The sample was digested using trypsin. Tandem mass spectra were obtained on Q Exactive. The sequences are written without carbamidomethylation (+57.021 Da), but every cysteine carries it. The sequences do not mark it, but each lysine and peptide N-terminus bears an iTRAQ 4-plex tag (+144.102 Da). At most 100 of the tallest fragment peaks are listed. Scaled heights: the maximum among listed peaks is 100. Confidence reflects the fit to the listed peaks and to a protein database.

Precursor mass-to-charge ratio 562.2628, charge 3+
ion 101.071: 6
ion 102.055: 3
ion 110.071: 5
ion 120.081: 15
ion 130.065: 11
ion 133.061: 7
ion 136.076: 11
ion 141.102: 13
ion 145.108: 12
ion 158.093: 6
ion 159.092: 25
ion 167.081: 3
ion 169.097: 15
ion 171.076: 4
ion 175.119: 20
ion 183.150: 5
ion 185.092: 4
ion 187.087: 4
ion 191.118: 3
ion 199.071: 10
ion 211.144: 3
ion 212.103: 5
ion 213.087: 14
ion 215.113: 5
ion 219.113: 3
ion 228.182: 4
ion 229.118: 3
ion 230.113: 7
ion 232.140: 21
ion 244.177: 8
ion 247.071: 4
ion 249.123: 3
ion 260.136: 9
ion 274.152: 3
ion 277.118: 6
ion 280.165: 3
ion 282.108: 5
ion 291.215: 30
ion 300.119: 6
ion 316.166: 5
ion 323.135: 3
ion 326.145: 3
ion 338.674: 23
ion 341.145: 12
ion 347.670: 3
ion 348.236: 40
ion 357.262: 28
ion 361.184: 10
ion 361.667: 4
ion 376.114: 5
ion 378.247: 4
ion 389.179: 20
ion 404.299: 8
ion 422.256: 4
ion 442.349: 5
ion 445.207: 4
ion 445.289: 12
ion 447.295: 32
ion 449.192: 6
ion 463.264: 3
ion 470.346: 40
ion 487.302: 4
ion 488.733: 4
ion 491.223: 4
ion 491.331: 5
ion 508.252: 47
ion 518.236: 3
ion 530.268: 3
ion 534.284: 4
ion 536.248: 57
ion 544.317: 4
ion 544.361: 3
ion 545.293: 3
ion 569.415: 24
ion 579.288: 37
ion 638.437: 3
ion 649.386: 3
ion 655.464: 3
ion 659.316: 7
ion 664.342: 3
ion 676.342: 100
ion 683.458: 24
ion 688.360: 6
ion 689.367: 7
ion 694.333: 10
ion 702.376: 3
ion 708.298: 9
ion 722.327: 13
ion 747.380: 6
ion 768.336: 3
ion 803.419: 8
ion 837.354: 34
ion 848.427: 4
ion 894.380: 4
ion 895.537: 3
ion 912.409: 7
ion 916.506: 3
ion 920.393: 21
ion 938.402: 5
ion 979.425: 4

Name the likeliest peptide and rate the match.
DEFWDTAPAFEGR
Certainty: high, 99%
Alternative assignments: none

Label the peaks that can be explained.
676.342 (y6), 536.248 (b3), 508.252 (y4), 579.288 (y5), 837.354 (b5), 159.092 (immonium W), 338.674 (y6^2+), 920.393 (b6-18), 232.140 (y2), 389.179 (b2), 175.119 (y1), 120.081 (immonium F), 169.097 (internal AP), 141.102 (internal AP-28), 722.327 (b4), 145.108 (intact tag), 361.184 (y3), 694.333 (a4), 260.136 (b1), 659.316 (y6-17), 158.093 (y1-17), 747.380 (y7), 277.118 (internal EF), 316.166 (internal PAF), 215.113 (y2-17), 938.402 (b6), 445.207 (internal PAFE), 848.427 (y8), 491.223 (y4-17), 518.236 (b3-18), 102.055 (immonium E), 191.118 (internal AF-28), 219.113 (internal AF), 249.123 (internal EF-28)

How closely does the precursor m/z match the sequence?
Using the theoretical m/z of 562.2623, one obtains an error of +0.9 ppm.

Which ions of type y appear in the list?
y1, y2, y3, y4, y5, y6, y7 and y8.

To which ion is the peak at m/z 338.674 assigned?
At m/z 338.674: y6^2+, corresponding to the last 6 residues (PAFEGR), charge 2+.